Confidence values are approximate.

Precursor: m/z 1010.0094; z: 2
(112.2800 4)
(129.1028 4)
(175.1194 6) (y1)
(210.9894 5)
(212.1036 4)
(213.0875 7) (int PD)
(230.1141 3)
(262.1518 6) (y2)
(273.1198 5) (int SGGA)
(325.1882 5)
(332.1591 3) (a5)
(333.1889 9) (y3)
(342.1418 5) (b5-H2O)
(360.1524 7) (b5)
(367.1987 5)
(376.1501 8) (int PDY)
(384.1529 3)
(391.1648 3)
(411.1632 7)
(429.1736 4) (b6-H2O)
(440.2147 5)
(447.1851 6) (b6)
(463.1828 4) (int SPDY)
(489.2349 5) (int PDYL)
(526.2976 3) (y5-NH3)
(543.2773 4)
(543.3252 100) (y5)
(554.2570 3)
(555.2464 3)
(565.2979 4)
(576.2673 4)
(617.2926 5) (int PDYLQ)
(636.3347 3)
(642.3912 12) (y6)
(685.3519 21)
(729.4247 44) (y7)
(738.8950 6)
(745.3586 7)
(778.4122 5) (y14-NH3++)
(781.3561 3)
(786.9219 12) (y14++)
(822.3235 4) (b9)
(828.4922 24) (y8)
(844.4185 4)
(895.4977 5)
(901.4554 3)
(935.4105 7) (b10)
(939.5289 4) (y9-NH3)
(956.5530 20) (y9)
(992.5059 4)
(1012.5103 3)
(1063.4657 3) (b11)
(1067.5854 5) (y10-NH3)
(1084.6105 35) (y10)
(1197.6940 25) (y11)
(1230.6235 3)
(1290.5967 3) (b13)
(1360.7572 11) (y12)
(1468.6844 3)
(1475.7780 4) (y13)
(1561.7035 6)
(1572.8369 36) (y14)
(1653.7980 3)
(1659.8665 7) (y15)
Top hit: SSGGASPDYLQQVSVPIASR - almost certain, 99%
PTMs: none
Chemical formula: C86H139N25O31
Precursor error: -1.3 ppm
Explained intensity: 76%
Cleavages seen: 14 of 19
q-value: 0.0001
Precursor neutral mass: 2018.004 Da
Specificity: one end was not made by the enzyme
Residues whose order the peaks leave open: S1-A5, P16-I17

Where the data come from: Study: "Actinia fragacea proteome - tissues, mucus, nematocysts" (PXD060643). The sample comes from Actinia fragacea. Experimental condition: extract: SDT buffer protein extract, trypsin digest. Digest: trypsin. Mass spectrometer Q Exactive HF, fragmentation HCD.